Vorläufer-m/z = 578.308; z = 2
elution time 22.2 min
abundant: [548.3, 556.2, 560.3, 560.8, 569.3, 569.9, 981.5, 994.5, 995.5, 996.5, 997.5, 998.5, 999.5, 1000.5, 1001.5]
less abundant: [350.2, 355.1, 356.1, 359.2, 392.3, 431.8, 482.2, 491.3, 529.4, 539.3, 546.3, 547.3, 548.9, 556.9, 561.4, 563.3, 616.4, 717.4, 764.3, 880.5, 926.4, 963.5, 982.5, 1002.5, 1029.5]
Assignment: [TMTpro]-SSHTYTR - 98%
PTMs: a TMTpro tag on the N-terminus
Bond coverage: 5 of 6
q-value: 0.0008
Protein match: Filamin-C (FLNC, Q14315)
Protein positions: 2181-2187
Protein's organism: Homo sapiens
Residues whose order the peaks leave open: S2-H3
Fragment assignments: b4^2 = 359.2; b1 = 392.3; b6^2 = 491.3; prec-H2O^2 = 569.3; b3 = 616.4; b4 = 717.4; y6 = 764.3; b5 = 880.5; b6-H2O = 963.5; b6 = 981.5; b6 iso1 = 982.5

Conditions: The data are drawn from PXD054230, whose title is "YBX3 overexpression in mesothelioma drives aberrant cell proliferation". Species: Homo sapiens. Sample details: material: cultured cells; mixed conditions: mesothelioma patient-derived cell lines 7T, 8T, 13T and healthy primary control cells. enzyme=trypsin. The spectra come from Orbitrap Fusion Lumos, and fragmentation was by CID. MS2 resolution: low (0.5 m/z tolerance).